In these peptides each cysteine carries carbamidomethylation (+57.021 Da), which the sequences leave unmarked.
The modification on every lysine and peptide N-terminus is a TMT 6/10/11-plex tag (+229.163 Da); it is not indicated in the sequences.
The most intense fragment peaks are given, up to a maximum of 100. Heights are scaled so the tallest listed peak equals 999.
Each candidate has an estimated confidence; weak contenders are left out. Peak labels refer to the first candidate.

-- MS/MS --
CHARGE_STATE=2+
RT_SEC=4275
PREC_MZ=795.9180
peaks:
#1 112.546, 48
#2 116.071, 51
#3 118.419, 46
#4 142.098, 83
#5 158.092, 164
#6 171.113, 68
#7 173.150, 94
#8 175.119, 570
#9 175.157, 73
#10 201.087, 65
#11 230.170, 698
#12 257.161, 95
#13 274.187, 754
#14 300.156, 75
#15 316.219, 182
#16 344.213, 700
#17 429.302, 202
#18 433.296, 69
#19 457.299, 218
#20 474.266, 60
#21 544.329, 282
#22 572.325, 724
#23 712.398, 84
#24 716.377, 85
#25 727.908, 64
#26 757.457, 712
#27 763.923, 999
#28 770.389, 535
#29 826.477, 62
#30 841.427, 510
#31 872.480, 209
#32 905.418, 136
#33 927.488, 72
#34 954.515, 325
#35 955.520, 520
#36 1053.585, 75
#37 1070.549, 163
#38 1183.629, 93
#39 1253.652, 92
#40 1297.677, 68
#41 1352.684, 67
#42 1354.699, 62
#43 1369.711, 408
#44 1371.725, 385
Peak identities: 175.119 is y1 +R, 274.187 is y2 +V, 474.266 is y4 +AE, 757.457 is y7 +AIV, 872.480 is y8 +D, 344.213 is b1 +N, 457.299 is b2 +L, 572.325 is b3 +D, 905.418 is b6 +M(+15.99)DA, 158.092 is y1-NH3, 257.161 is y2-NH3, 955.520 is y9-CH4SO, 1070.549 is y10-CH4SO, 1183.629 is y11-CH4SO, 770.389 is b5-CH4SO, 841.427 is b6-CH4SO, 954.515 is b7-CH4SO, 1053.585 is b8-CH4SO, 1253.652 is b10-CH4SO, 316.219 is a1, 429.302 is a2, 544.329 is a3, 763.923 is p-CH4SO(2+), 171.113 is int(VA), 201.087 is int(AE), 300.156 is int(DAI), 230.170 is cleaved tag
Leading candidate: NLDM(+15.99)DAIVAEVR
Confidence in the match: confident, 99%
Modifications: oxidation on M4
Elemental formula: C64[13C]4H116N17[15N]O23S
Calculated monoisotopic mass: 1589.8286 Da
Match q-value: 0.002

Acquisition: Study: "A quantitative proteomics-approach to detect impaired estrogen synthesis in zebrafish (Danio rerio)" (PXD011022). Organism(s): Danio rerio. Conditions of this sample: material: testis; time: 21 days exposure. Proteolytic enzyme: trypsin. The measurements were made on Q Exactive.